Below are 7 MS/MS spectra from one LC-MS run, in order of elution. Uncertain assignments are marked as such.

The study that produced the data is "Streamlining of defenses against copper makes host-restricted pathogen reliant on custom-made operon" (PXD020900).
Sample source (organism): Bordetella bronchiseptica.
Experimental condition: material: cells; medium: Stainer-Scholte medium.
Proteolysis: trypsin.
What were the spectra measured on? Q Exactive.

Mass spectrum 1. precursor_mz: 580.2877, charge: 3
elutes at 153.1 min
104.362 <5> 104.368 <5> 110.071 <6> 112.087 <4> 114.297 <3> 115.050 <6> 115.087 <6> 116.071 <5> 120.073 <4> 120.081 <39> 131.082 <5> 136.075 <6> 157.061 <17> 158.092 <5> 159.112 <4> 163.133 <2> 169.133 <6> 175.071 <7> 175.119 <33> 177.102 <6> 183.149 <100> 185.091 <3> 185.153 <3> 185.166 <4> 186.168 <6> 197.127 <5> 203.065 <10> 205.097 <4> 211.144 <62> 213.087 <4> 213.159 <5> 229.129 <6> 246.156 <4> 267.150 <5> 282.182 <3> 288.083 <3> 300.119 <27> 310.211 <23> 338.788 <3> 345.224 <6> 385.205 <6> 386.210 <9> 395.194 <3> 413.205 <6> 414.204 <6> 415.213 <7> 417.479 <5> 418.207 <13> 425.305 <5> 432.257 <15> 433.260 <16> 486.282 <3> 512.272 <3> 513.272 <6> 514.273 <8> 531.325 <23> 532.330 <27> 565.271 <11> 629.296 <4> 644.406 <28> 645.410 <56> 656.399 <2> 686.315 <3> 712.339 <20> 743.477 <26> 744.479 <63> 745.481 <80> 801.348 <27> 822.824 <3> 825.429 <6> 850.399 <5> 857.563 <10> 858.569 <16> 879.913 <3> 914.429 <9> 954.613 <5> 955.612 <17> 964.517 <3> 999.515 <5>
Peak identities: 120.08 = F immonium, 175.12 = y1, 801.35 = b8, 712.34 = y6, 418.21 = y4, 565.27 = y5, 914.43 = b9, 386.21 = b4, 514.27 = b5, 825.43 = y7, 158.09 = b3++, 112.09 = R-NH3 immonium, 629.30 = b6, 686.32 = b7
Assignment: RTGAQN[+0.9840]GDIIFFGADR [firm, 98%]
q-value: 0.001

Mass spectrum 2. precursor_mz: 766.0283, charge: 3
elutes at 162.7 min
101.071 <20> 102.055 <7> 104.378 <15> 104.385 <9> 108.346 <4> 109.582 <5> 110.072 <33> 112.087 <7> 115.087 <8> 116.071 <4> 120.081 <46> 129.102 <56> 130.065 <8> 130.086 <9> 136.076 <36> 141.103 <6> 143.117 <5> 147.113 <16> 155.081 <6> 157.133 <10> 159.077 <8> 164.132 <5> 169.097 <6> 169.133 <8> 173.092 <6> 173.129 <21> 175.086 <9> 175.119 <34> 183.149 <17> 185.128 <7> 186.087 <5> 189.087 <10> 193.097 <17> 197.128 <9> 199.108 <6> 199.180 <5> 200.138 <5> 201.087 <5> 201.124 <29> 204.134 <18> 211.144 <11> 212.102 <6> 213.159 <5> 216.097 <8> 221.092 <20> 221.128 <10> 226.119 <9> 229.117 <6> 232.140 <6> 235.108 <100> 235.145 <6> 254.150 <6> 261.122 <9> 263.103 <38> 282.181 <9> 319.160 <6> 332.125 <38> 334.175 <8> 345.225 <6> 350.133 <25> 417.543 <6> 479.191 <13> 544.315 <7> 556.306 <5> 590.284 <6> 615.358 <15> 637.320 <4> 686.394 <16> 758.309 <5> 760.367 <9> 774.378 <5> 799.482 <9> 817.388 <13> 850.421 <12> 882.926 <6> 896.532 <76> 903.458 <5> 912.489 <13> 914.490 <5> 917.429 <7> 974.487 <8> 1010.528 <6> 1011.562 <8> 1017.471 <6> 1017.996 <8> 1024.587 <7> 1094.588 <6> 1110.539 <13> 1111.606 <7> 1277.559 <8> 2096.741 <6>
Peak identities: 235.11 = a2, 129.10 = y1-H2O, 120.08 = F immonium, 332.13 = b3-H2O, 263.10 = b2, 110.07 = H immonium, 350.13 = b3, 204.13 = y2, 147.11 = y1, 479.19 = y4, 817.39 = y8, 130.09 = y1-NH3, 760.37 = y7, 226.12 = internal-GPA, 282.18 = internal-PAL, 1277.56 = y12, 112.09 = R-NH3 immonium, 102.06 = E immonium, 917.43 = y17++, 1017.47 = y19++, 319.16 = y3
Assignment: DFSLASELRPD[-18.0106]EHGPALC[+57.0215]DGK [fair, 65%]; DFSLASELRPDE[-18.0106]HGPALC[+57.0215]DGK [speculative, 15%]

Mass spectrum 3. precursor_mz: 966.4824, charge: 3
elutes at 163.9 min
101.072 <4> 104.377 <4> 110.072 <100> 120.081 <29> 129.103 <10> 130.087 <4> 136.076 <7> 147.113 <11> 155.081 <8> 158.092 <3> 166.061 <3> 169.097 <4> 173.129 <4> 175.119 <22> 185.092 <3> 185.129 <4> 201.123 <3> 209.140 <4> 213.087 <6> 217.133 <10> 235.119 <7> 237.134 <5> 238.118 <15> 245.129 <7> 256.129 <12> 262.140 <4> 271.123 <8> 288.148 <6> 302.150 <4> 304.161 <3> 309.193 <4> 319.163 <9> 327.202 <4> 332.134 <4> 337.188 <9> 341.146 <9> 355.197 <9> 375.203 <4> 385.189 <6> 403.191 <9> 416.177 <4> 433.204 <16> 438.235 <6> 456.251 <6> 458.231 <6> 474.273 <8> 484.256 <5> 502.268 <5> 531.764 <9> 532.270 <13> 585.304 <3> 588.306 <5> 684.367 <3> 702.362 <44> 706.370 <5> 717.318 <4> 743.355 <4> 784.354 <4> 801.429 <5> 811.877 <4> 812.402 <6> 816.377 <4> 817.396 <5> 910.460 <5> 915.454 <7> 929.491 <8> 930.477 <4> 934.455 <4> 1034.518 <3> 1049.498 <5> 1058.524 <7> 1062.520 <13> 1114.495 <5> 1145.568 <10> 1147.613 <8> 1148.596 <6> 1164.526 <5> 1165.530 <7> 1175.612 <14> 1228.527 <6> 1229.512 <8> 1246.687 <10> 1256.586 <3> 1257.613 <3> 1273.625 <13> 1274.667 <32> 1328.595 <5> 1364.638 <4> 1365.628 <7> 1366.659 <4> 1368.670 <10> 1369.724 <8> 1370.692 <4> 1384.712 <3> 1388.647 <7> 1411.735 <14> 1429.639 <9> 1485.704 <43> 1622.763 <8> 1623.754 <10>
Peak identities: 110.07 = H immonium, 702.36 = y6, 1485.70 = y13, 1274.67 = b10, 120.08 = F immonium, 175.12 = y1, 1411.74 = b11, 1175.61 = b9, 532.27 = b8++ isotope, 1062.52 = b8, 1273.63 = y11, 1145.57 = y10, 1246.69 = a10, 1623.75 = y14 isotope, 341.15 = internal-PDQ, 531.76 = b8++, 271.12 = b2-NH3, 1622.76 = y14, 1147.61 = a9, 929.49 = y8, 915.45 = b7, 1388.65 = y12, 136.08 = Y immonium, 235.12 = internal-HP, 1058.52 = y9, 458.23 = b7++, 812.40 = b13++, 213.09 = internal-PD, 288.15 = b2, 801.43 = y7, 237.13 = internal-VH, 588.31 = b9++, 706.37 = b11++, 209.14 = internal-VH-CO, 743.36 = y13++, 169.10 = internal-PA, 811.88 = y14++, 816.38 = b6, 717.32 = b5, 101.07 = Q immonium, 158.09 = y1-NH3, 1256.59 = y11-NH3, 304.16 = y2, 185.09 = internal-PD-CO
Assignment: MRHYEVVFIVHPDQSEQVPAMVER via the M+1 peak [firm, 99%]
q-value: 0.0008

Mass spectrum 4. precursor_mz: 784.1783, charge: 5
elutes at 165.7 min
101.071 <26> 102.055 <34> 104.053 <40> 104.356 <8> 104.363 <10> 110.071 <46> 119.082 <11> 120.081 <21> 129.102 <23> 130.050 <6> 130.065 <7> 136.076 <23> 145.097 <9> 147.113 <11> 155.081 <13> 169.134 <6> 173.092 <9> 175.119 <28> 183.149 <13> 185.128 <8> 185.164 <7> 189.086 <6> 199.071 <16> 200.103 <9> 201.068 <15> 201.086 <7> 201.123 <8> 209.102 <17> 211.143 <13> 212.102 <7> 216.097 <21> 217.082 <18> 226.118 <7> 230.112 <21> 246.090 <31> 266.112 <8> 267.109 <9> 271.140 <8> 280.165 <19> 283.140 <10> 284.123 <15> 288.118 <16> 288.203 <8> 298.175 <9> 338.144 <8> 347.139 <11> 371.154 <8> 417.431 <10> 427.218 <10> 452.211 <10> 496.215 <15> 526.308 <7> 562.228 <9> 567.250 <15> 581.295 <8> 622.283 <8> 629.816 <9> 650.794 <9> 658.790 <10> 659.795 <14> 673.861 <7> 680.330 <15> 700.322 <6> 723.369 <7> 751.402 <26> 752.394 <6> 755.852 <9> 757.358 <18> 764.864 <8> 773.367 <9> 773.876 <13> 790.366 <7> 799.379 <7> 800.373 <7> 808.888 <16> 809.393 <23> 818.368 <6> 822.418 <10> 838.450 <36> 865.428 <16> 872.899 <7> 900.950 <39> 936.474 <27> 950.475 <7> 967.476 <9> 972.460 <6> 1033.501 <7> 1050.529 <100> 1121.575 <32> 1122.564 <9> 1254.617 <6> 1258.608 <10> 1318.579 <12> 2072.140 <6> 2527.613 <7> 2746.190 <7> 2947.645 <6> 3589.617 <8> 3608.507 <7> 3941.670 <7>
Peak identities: 1050.53 = y10, 110.07 = H immonium, 104.05 = M immonium, 900.95 = y18++, 838.45 = y8, 102.06 = E immonium, 1121.58 = y11, 246.09 = b2, 175.12 = y1, 936.47 = y19++, 101.07 = Q immonium, 809.39 = y16++ isotope, 230.11 = internal-ASA, 280.17 = internal-PLS-H2O, 865.43 = y17++, 808.89 = y16++, 288.12 = internal-SEA, 284.12 = internal-PEG, 659.80 = b13++, 773.88 = y15++ isotope, 1318.58 = b13, 347.14 = b3, 452.21 = internal-PPEGA, 427.22 = internal-PLSE, 562.23 = b5, 773.37 = y15++, 298.18 = internal-PLS, 650.79 = b13-H2O++, 629.82 = y12++, 755.85 = b15-H2O++, 338.14 = internal-AEH, 266.11 = internal-PEG-H2O, 271.14 = internal-QAA, 288.20 = y2, 764.86 = b15++, 371.15 = internal-APDS, 872.90 = b17++, 226.12 = internal-GAP, 799.38 = b16-H2O++, 1033.50 = y10-NH3, 526.31 = y4, 212.10 = internal-ASA-H2O, 800.37 = y16-NH3++
Assignment: MNTNTPAHPPEGAPLSEATQAALASAEHAPDSPGATHIR via the M+1 peak [good, 85%]; MNTNTPAHPPEGAPLSEATQ[+0.9840]AALASAEHAPDSPGATHIR [speculative, 5%]
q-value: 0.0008

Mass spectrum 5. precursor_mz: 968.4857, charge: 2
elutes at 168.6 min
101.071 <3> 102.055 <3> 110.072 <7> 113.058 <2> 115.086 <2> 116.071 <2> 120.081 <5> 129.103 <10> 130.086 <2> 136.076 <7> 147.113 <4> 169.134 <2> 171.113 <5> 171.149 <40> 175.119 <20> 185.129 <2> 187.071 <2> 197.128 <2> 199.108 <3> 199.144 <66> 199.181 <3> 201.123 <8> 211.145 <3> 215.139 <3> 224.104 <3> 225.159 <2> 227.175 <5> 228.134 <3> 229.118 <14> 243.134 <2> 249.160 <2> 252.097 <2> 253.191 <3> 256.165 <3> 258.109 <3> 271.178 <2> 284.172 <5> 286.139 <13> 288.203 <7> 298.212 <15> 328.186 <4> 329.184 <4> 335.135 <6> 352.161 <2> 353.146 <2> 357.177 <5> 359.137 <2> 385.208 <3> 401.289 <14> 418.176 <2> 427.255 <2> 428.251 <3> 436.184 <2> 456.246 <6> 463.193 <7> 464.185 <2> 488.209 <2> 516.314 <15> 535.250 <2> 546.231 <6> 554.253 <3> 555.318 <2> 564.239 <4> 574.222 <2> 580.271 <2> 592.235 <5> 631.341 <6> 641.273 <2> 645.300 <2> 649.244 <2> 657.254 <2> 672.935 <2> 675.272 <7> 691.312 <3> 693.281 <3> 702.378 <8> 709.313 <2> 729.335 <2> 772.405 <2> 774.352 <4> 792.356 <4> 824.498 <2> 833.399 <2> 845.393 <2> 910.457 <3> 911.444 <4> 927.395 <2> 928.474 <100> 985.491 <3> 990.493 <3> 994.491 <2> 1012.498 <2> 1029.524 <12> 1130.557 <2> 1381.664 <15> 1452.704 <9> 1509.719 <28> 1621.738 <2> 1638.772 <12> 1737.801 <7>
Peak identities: 928.47 = y8, 199.14 = b2, 171.15 = a2, 1509.72 = y15, 175.12 = y1, 1381.66 = y13, 298.21 = b3, 516.31 = y4, 229.12 = internal-VE, 401.29 = y3, 286.14 = internal-VEG, 1638.77 = y16, 1029.52 = y9, 1452.70 = y14, 702.38 = y6, 201.12 = internal-VE-CO, 288.20 = y2, 631.34 = y5, 227.18 = internal-IL, 357.18 = internal-VEGA, 171.11 = internal-PT-CO, 328.19 = internal-VVE, 911.44 = y8-NH3, 910.46 = y8-H2O, 199.18 = internal-IL-CO, 258.11 = internal-EGA, 102.06 = E immonium, 199.11 = internal-PT, 990.49 = b11-H2O, 385.21 = internal-VVEG, 1621.74 = y16-NH3, 427.26 = b4, 252.10 = internal-N[-17.0265]GP, 353.15 = internal-N[-17.0265]GPT, 1012.50 = y9-NH3, 187.07 = internal-EG, 271.18 = y2-NH3, 555.32 = b6
Assignment: VVVEGAN[-17.0265]GPTTPEADDILR [fair, 70%]

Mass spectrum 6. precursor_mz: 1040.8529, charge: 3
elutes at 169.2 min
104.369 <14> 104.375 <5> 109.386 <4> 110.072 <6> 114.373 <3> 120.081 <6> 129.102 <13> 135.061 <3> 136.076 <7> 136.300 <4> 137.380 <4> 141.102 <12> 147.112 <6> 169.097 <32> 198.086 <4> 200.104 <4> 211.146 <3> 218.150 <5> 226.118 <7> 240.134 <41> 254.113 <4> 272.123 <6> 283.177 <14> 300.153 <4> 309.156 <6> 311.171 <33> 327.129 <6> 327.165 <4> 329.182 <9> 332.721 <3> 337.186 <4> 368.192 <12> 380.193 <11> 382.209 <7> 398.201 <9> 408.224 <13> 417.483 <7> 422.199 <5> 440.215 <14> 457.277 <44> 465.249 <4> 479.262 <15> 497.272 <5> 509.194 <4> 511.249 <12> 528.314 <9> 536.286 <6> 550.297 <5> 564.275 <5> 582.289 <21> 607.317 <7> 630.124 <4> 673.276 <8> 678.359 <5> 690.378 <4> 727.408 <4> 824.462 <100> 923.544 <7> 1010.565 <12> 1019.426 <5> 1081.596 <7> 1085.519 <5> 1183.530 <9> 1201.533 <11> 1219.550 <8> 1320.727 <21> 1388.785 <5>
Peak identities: 824.46 = y10, 457.28 = y5, 240.13 = internal-PAA, 311.17 = internal-PAAA, 1320.73 = y16, 479.26 = internal-PAAAPA, 440.22 = internal-PSSPA, 129.10 = y1-H2O, 408.22 = internal-PAAAP, 368.19 = internal-PGAAA, 1010.57 = y12, 511.25 = internal-PSSPAA, 1201.53 = b14-H2O, 398.20 = internal-PAAAS, 528.31 = y6, 329.18 = internal-AASV, 673.28 = b8, 1219.55 = b14, 1081.60 = y13, 226.12 = internal-PGA, 923.54 = y11, 272.12 = internal-PSS, 147.11 = y1, 218.15 = y2, 1019.43 = b12, 497.27 = y12-NH3++, 254.11 = internal-PSS-H2O, 327.17 = internal-SPAA, 727.41 = y9, 465.25 = internal-PGAAAP, 200.10 = internal-GAA
Assignment: ADAN[+0.9840]GTAASSTASIPSSPAAAPAAASVPGAAAPAAAK [fair, 75%]

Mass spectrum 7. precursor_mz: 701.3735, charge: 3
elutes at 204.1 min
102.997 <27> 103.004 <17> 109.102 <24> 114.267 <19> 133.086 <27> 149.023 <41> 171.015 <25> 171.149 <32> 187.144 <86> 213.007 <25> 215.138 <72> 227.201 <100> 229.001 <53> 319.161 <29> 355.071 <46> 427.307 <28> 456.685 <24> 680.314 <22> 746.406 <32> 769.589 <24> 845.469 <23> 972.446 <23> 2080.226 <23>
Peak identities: 187.14 = a2, 215.14 = b2, 746.41 = y7, 319.16 = y3, 845.47 = y8, 972.45 = b10
Assignment: TIVTNAGDEASVVVNTVLN[+0.9840]GK [good, 85%]
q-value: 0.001